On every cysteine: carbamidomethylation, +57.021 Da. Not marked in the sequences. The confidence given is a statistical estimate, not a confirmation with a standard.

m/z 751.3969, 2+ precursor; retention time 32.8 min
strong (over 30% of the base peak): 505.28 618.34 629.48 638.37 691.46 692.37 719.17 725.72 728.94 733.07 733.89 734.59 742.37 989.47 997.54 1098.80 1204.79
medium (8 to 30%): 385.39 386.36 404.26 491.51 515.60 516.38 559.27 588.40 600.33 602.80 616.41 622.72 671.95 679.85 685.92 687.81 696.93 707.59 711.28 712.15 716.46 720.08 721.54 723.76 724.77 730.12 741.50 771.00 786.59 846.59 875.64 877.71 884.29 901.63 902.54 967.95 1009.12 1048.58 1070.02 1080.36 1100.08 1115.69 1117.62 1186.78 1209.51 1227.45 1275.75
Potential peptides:
- ILASQNEQLTEQK	0.99
PTMs: none
Precursor error: +0.6 ppm
Intensity explained: 38%
Bond coverage: 9 of 12
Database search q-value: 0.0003
Organism: Trypanosoma brucei
Neutral mass: 1500.779 Da
Order not fixed by the main ion series: E7-Q8, Q12-K13
Fragment assignments: precursor-H2O²⁺ = 742.37, y(8) = 989.47, y(10) = 1204.79, y(4) = 505.28, y(11)²⁺ = 638.37, b(9) = 997.54, b(10) = 1098.80, y(5) = 618.34, y(3) = 404.26, y(7) = 875.64, b(11) = 1227.45, y(9) = 1117.62, y(5)-H2O = 600.33, b(8) = 884.29, y(11) = 1275.75, y(9)²⁺ = 559.27, y(10)²⁺ = 602.80, b(4) = 385.39

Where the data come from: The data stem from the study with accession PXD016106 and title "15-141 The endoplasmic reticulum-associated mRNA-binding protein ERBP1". The biological source of the sample is Trypanosoma brucei. Recorded for this sample: material: bloodstream-form cells, affinity-purified protein complexes; extract: tandem affinity purification eluate. The protease here was trypsin. MS instrument: LTQ Orbitrap | fragmentation: CID. Fragment tolerance: 0.5 m/z.